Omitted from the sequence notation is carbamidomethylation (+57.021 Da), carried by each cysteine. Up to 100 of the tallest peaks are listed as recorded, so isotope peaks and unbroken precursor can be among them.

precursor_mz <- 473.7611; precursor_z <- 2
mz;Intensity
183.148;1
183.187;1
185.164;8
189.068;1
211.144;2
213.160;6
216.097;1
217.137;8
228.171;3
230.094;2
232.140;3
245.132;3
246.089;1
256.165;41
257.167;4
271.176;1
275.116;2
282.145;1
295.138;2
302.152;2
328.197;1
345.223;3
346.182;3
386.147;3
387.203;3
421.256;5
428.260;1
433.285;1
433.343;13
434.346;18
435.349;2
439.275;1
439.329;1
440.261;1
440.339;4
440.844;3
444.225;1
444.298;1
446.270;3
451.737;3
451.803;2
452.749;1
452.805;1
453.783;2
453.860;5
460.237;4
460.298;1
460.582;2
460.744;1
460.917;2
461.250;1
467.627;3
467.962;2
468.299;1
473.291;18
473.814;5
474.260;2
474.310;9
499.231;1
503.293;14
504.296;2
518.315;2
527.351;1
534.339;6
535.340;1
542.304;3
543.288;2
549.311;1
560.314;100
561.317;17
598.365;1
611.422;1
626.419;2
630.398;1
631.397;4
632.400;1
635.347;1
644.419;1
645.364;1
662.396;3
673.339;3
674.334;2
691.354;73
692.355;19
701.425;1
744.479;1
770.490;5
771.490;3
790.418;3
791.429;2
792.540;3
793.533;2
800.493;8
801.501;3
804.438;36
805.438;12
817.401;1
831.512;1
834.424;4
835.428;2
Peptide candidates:
#1 (carb)-VLMGGTLGR (confidence 99%)
Theoretical neutral mass: 945.5066 Da
Precursor mass error: +1.1 ppm
Explained intensity: 64%
Bond coverage: 7 of 8
Protein match: Epithelial splicing regulatory protein 2 (ESRP2, Q9H6T0)
Position in protein: 561-569
Species: Homo sapiens
Residues whose order the peaks leave open: G8-R9
Fragment annotation: 232.140 = y(2); 345.223 = y(3); 446.270 = y(4); 503.293 = y(5); 560.314 = y(6); 691.354 = y(7); 346.182 = y(7)(2+); 804.438 = y(8); 256.165 = b(2); 387.203 = b(3); 444.225 = b(4); 328.197 = y(3)-NH3; 428.260 = y(4)-H2O; 542.304 = y(6)-H2O; 543.288 = y(6)-NH3; 673.339 = y(7)-H2O; 228.171 = a(2); 189.068 = int. MG; 216.097 = int. GGT; 217.137 = int. LM-CO; 245.132 = int. LM; 246.089 = int. MGG; 302.152 = int. LMG; 257.167 = b(2) iso1; 504.296 = y(5) iso1; 561.317 = y(6) iso1; 692.355 = y(7) iso1; 805.438 = y(8) iso1

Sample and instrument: Material from Homo sapiens was analysed. Conditions of this sample: strain: BT-474; material: cultured breast cancer cells; extract: full proteome, hydrophilic strong anion exchange fractionation; fraction: 1. Enzymatic digestion was performed using trypsin. Method used for fragmentation: HCD.